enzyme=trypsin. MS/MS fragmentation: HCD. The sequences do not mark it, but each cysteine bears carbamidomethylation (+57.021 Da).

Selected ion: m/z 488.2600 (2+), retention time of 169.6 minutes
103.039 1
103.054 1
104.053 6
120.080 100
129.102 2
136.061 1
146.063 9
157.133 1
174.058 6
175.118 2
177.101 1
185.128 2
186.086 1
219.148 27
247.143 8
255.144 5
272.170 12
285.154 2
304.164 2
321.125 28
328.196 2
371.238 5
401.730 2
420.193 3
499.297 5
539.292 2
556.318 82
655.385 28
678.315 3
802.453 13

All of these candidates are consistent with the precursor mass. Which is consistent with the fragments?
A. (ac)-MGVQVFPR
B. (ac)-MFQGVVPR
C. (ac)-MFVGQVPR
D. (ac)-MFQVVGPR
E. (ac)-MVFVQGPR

It is C, (ac)-MFVGQVPR.

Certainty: very strong
Identified fragments: y1 (175.12), y2 (272.17), y3 (371.24), y4 (499.30), y5 (556.32), y6 (655.39), y6^2 (328.20), y7 (802.45), y7^2 (401.73), b1 (174.06), b2 (321.13), b3 (420.19), y2-17 (255.14), y5-17 (539.29), a1 (146.06), int(GQ) (186.09), int(FV-28) (219.15), int(FV) (247.14), int(VGQ) (285.15), int(FVG) (304.16), Imm-M (104.05), Imm-F (120.08)